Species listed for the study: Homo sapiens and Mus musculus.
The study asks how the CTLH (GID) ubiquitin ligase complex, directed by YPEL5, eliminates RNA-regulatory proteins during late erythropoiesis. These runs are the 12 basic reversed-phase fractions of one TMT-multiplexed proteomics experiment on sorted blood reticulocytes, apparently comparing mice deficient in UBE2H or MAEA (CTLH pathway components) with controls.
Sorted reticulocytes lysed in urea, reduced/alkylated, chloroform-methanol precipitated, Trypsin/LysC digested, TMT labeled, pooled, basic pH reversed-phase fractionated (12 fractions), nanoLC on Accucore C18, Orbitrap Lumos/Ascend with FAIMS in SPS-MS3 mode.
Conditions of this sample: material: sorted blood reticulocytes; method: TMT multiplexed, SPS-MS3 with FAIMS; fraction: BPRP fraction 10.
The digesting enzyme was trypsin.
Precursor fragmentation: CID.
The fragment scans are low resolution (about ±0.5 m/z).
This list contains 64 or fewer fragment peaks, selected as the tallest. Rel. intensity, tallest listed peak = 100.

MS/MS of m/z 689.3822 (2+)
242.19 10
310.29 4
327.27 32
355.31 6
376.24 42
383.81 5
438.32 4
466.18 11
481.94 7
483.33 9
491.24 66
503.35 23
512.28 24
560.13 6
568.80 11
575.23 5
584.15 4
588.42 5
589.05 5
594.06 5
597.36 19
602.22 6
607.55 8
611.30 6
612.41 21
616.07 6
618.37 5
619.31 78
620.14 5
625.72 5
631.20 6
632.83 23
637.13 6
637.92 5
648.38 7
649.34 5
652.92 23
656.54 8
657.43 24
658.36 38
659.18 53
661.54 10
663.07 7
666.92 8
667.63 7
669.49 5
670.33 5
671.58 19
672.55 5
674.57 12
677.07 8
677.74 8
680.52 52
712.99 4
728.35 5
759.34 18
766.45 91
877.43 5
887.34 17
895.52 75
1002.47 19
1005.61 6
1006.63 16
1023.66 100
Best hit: LAGIQEFQDK(+229.16)
Conf.: very high, 99%
Mass error: -0.3 ppm; Intensity explained: 64%; Cleavages seen: 9 of 9; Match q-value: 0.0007
Fragment ions:
m/z 376.24: y1
m/z 491.24: y2
m/z 619.31: y3
m/z 766.45: y4
m/z 895.52: y5
m/z 1023.66: y6
m/z 512.28: y6(2+)
m/z 568.80: y7(2+)
m/z 597.36: y8(2+)
m/z 632.83: y9(2+)
m/z 242.19: b3
m/z 355.31: b4
m/z 483.33: b5
m/z 612.41: b6
m/z 759.34: b7
m/z 887.34: b8
m/z 1002.47: b9
m/z 602.22: y3-NH3
m/z 877.43: y5-H2O
m/z 503.35: y6-H2O(2+)
m/z 466.18: b5-NH3
m/z 680.52: p-H2O(2+)
m/z 620.14: y3 M+1